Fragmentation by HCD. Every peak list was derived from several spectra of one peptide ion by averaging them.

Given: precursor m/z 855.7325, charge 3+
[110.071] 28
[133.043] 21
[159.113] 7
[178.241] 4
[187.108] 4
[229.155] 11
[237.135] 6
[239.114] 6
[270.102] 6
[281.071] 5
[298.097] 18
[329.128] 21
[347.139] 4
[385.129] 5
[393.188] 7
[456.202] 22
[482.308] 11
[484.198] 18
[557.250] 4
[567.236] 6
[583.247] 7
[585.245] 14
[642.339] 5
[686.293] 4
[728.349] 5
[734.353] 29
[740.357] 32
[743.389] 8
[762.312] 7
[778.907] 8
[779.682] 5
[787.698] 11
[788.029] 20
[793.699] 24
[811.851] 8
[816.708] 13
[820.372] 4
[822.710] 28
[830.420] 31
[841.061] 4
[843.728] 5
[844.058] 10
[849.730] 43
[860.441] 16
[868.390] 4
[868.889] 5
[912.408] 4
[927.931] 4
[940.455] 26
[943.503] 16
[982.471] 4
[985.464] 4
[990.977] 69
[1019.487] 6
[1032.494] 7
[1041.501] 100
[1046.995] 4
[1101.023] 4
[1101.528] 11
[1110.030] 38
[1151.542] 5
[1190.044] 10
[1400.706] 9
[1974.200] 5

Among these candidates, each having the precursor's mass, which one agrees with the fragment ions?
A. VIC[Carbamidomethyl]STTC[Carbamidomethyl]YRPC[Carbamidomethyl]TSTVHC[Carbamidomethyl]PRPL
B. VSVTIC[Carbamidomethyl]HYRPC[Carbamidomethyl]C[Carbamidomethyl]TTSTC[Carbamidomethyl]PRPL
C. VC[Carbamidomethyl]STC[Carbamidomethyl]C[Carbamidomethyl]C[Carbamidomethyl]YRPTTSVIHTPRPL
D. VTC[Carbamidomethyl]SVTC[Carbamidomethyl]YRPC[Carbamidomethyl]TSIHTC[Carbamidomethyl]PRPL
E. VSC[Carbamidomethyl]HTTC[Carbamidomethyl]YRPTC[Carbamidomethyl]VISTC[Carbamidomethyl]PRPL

Option E. Matched b and y ions by option: 3 for A, 9 for B, 4 for C, 4 for D and 23 for E.

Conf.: 99%
Annotated peaks:
m/z 110.071: imm. H
m/z 133.043: imm. C(cam)
m/z 159.113: a2
m/z 187.108: b2
m/z 229.155: y2
m/z 239.114: HT internal
m/z 270.102: C[Carbamidomethyl]H-CO internal
m/z 298.097: C[Carbamidomethyl]H internal
m/z 329.128: b3-H2O
m/z 347.139: b3
m/z 385.129: SC[Carbamidomethyl]H internal
m/z 456.202: a4
m/z 482.308: y4
m/z 484.198: b4
m/z 557.250: a5
m/z 567.236: b5-H2O
m/z 583.247: b9^2
m/z 585.245: b5
m/z 642.339: y5
m/z 686.293: b6
m/z 740.357: y18^3
m/z 743.389: y6
m/z 762.312: b12^2
m/z 778.907: y13^2
m/z 793.699: y19^3
m/z 811.851: b13^2
m/z 822.710: y20^3
m/z 830.420: y7
m/z 849.730: precursor-H2O^3
m/z 860.441: y14^2
m/z 868.390: b14^2
m/z 868.889: b14^2 isotope
m/z 940.455: y15^2
m/z 943.503: y8
m/z 982.471: y16-NH3^2
m/z 990.977: y16^2
m/z 1032.494: y17-H2O^2
m/z 1041.501: y17^2
m/z 1101.023: y18-H2O^2
m/z 1101.528: y18-H2O^2 isotope
m/z 1110.030: y18^2
m/z 1190.044: y19^2
m/z 1400.706: y12